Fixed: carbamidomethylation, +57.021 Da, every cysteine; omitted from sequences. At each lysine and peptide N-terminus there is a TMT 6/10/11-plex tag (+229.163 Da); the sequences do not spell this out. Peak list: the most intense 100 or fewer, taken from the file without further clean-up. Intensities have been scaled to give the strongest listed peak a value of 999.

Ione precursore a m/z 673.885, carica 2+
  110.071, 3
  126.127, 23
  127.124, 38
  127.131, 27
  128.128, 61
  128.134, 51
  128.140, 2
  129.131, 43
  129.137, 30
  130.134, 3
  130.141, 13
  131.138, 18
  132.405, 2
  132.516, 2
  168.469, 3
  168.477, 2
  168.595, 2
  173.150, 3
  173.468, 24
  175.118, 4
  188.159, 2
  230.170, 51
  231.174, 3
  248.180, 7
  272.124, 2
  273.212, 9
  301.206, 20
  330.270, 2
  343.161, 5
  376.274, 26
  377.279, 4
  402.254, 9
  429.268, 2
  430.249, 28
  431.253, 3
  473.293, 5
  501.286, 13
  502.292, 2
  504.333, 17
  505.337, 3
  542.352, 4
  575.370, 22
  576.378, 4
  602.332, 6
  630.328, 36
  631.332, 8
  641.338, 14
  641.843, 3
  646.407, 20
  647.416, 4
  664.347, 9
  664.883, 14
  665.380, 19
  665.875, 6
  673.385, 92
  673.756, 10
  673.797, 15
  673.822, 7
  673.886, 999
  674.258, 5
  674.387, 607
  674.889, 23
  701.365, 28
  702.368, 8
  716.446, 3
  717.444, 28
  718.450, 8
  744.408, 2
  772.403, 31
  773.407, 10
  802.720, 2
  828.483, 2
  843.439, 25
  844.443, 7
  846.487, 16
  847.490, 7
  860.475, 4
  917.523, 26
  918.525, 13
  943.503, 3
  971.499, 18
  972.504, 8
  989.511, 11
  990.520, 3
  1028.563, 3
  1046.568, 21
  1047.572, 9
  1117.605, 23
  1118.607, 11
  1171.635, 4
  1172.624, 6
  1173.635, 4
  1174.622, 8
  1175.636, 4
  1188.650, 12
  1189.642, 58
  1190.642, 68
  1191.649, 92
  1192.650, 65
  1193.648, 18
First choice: AEAEAAAQK, almost certain
Formula: C52[13C]8H101N13[15N]2O19
Calculated mass: 1345.7607 Da
Intensity explained: 80%
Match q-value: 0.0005
From protein: Eukaryotic translation initiation factor 3 subunit J (HCR1, G0S3T4)
Location: 70-78
Precursor neutral mass: 1345.755 Da
Order not shown by the fragments: none
Assignments: 126.127 = tag reporter; 127.124 = tag reporter; 127.131 = tag reporter; 128.128 = tag reporter; 128.134 = tag reporter; 128.140 = tag reporter; 129.131 = tag reporter; 129.137 = tag reporter; 130.134 = tag reporter; 130.141 = tag reporter; 131.138 = tag reporter; 230.170 = whole tag; 231.174 = whole tag isotope; 272.124 = internal-AEA; 273.212 = a1; 301.206 = b1; 343.161 = internal-AEAA; 376.274 = y1; 377.279 = y1 isotope; 402.254 = a2; 430.249 = b2; 431.253 = b2 isotope; 473.293 = a3; 501.286 = b3; 502.292 = b3 isotope; 504.333 = y2; 505.337 = y2 isotope; 575.370 = y3; 576.378 = y3 isotope; 602.332 = a4; 630.328 = b4; 631.332 = b4 isotope; 646.407 = y4; 647.416 = y4 isotope; 664.883 = prec-H2O++; 665.380 = prec-H2O++ isotope; 673.886 = prec++; 674.387 = prec++ isotope; 674.889 = prec++ 2nd isotope; 701.365 = b5; 702.368 = b5 isotope; 717.444 = y5; 718.450 = y5 isotope; 744.408 = a6; 772.403 = b6; 773.407 = b6 isotope; 828.483 = y6-H2O; 843.439 = b7; 844.443 = b7 isotope; 846.487 = y6; 847.490 = y6 isotope; 917.523 = y7; 918.525 = y7 isotope; 943.503 = a8; 971.499 = b8; 972.504 = b8 isotope; 1028.563 = y8-H2O; 1046.568 = y8; 1047.572 = y8 isotope

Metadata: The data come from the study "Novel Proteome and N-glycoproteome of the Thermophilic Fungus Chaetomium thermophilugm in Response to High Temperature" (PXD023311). The sample was sourced from Thermochaetoides thermophila. Sample conditions: strain: CGMCC 3.17990; material: mycelium; medium: CCM medium; time: 3 days growth; temperature: 30, 50 and 55 °C mixed in one TMT set; fraction: 5. Proteins were cut into peptides with trypsin. The peptide ions were fragmented by HCD; the mass spectrometer was Q Exactive Plus.